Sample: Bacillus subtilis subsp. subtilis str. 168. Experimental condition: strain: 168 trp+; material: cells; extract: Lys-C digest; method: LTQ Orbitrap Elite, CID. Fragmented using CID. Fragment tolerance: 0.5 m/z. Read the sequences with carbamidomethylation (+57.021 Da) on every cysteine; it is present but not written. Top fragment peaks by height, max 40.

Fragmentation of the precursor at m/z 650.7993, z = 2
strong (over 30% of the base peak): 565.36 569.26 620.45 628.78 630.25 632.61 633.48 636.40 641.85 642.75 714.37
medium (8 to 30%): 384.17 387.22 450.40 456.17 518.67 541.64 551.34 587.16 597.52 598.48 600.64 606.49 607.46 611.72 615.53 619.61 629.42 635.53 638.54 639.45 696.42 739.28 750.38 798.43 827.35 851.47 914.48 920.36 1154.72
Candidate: (carb)-DVESIYTSDTK - 80%
Observed mass: 1299.584 Da
Explained peaks: prec-H2O++ 641.85, y6 714.37, b5-H2O 569.26, y8 914.48, b5 587.16, b4-H2O 456.17, b7 851.47, b8-H2O 920.36, b6 750.38, y5 551.34, y4 450.40, y7 827.35, b3 387.22